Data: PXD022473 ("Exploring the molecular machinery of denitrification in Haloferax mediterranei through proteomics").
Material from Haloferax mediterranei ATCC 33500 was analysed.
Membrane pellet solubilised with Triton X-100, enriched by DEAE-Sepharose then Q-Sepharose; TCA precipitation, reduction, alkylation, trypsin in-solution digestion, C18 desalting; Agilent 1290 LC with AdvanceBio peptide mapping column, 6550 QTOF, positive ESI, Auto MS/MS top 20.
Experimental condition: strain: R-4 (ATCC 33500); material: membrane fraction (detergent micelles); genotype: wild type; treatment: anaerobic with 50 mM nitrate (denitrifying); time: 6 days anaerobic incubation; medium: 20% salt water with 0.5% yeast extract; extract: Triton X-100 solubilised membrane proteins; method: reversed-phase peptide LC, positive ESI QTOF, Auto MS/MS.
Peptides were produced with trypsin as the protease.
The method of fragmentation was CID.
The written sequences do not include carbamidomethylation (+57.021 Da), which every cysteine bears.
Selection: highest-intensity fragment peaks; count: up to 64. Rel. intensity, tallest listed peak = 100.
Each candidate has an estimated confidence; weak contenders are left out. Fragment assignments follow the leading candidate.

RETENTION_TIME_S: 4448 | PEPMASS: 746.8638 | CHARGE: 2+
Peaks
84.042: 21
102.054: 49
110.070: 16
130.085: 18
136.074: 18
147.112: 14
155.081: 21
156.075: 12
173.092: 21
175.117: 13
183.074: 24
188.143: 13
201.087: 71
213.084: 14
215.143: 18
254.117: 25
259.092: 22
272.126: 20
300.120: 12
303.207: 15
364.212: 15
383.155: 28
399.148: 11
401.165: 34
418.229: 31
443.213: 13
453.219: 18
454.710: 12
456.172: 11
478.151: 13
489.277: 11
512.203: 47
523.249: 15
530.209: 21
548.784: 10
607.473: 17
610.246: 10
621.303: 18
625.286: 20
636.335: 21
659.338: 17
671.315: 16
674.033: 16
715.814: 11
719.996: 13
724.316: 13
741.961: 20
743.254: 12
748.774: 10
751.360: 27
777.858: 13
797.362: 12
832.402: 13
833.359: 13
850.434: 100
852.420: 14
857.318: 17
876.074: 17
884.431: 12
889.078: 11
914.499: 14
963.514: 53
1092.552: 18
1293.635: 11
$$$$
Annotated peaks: y1 147.112, y3 303.207, y4 418.229, y6 636.335, y7 751.360, y8 850.434, y9 963.514, y10 1092.552, b2 201.087, b3 272.126, b4 401.165, b5 530.209, y1-17 130.085, b2-18 183.074, b3-18 254.117, b4-18 383.155, b5-18 512.203, b6-18 625.286, a1 102.054, a2 173.092, internal EE 259.092, internal AEEL 443.213
Assignment: EAAEELVDFADGVK
Confidence in the match: confident
Not ruled out: none
Modified residues: none
Molecular formula: C65H101N15O25
Calculated mass: 1491.7093 Da
Matched intensity: 54%
Cleavages seen: 10 of 13
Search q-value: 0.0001
From protein: Inosine-5'-monophosphate dehydrogenase (guaB, I3R435)
Residues: 293-306
Protein's organism: Haloferax mediterranei
Residues the ladder does not order: E1-A2, F9-A10, G12-V13